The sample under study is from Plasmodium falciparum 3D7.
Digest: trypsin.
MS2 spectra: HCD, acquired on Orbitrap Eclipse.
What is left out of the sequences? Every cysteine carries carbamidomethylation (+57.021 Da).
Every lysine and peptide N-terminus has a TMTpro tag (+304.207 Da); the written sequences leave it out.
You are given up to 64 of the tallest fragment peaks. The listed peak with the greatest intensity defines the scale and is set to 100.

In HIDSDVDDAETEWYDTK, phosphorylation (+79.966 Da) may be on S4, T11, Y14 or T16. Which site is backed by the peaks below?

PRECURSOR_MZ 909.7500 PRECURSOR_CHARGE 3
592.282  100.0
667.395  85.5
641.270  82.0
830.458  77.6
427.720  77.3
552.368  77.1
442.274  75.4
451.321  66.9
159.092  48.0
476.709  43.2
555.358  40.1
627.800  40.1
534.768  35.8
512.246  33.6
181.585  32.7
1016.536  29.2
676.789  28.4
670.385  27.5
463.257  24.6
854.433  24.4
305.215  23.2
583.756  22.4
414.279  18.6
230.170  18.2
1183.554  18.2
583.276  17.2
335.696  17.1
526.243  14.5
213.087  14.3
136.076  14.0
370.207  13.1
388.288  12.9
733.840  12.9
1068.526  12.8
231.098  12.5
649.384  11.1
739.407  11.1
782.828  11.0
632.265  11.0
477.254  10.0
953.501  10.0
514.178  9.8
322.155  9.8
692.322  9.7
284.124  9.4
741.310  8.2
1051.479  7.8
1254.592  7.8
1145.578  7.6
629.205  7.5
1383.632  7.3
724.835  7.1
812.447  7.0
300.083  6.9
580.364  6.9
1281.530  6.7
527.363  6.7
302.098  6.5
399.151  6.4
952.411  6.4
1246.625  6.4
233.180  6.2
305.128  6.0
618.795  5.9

The ions b5²⁺ at 476.709, b8²⁺ at 641.270 and b9²⁺ at 676.789 fit S4 and not T11. S4 fits b5²⁺ at 476.709, b8²⁺ at 641.270 and y4 at 830.458; the alternative, Y14, fails to. With the modification on S4 there is a fit to b8²⁺ at 641.270, y3 at 667.395 and y4 at 830.458; with it on T16 there is not. Localized to S4: HIDS(ph)DVDDAETEWYDTK.

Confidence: 99%
Ion assignments: 136.076 = Imm-Y, 159.092 = Imm-W, 213.087 = internal ET-H2O, 231.098 = internal ET, 302.098 = internal DDA, 305.215 = intact tag, 335.696 = b3²⁺, 370.207 = b4-H3PO4²⁺, 414.279 = a1, 427.720 = b5-H3PO4²⁺, 442.274 = b1, 451.321 = y1, 476.709 = b5²⁺, 477.254 = b6-H3PO4²⁺, 526.243 = b6²⁺, 527.363 = a2, 534.768 = b7-H3PO4²⁺, 552.368 = y2, 555.358 = b2, 583.756 = b7²⁺, 592.282 = b8-H3PO4²⁺, 627.800 = b9-H3PO4²⁺, 632.265 = b8-H2O²⁺, 641.270 = b8²⁺, 649.384 = y3-H2O, 667.395 = y3, 670.385 = b3, 676.789 = b9²⁺, 692.322 = b10-H3PO4²⁺, 739.407 = b4-H3PO4, 741.310 = b10²⁺, 782.828 = b11-H2O²⁺, 812.447 = y4-H2O, 830.458 = y4, 854.433 = b5-H3PO4, 952.411 = b5, 953.501 = b6-H3PO4, 1016.536 = y5, 1051.479 = b6, 1068.526 = b7-H3PO4, 1145.578 = y6, 1183.554 = b8-H3PO4, 1246.625 = y7, 1254.592 = b9-H3PO4, 1281.530 = b8, 1383.632 = b10-H3PO4